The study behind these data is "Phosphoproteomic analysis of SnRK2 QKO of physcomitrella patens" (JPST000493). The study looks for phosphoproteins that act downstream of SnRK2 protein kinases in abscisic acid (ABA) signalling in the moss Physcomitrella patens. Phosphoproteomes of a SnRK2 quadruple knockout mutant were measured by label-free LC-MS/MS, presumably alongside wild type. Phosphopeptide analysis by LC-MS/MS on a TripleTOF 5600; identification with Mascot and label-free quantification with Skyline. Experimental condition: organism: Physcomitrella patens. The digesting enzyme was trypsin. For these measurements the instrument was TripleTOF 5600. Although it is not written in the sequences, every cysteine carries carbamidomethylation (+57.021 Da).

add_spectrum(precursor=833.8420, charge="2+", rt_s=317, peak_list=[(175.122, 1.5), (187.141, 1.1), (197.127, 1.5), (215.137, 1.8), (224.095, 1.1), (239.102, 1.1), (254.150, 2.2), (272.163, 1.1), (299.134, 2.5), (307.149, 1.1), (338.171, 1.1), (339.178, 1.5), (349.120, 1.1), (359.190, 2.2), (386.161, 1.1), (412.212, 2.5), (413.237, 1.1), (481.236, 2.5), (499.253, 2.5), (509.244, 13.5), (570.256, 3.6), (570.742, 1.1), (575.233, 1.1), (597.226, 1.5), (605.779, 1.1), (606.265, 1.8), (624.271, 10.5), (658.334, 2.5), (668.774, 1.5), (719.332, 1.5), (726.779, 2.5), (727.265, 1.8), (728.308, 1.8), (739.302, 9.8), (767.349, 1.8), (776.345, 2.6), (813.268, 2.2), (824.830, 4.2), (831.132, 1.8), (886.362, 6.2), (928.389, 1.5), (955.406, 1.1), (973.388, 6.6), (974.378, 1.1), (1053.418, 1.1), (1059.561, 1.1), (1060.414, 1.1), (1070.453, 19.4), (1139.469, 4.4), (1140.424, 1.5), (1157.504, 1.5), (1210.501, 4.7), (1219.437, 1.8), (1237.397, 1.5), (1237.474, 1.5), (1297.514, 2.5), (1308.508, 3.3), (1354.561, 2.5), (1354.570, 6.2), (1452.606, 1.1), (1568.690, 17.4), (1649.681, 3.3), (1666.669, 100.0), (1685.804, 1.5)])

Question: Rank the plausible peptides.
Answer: LTGSAS[+79.9663]PSFDDGNYR
Confidence: 99%

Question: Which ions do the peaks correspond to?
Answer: 175.122 y1, 187.141 a2, 197.127 b2-18, 215.137 b2, 254.150 b3-18, 272.163 b3, 359.190 b4, 412.212 b5-18, 499.253 b6-98, 509.244 y4, 597.226 b6, 606.265 y5-18, 624.271 y5, 726.779 y13^2+, 728.308 y14-98^2+, 739.302 y6, 824.830 prec-18^2+, 886.362 y7, 928.389 b9, 955.406 y8-18, 973.388 y8, 1053.418 y9-17, 1070.453 y9, 1139.469 y10-98, 1140.424 b11-18, 1210.501 y11-98, 1219.437 y10-18, 1237.474 y10, 1308.508 y11, 1354.570 y13-98, 1666.669 prec

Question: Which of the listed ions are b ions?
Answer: b2, b3, b4, b6 and b9.

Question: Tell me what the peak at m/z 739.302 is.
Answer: m/z 739.302, ion y6, the last 6 residues (DDGNYR), charge 1+.

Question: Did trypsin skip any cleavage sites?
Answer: None were missed.

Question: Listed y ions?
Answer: y1, y4, y5, y6, y7, y8, y9, y10, y11 and y13.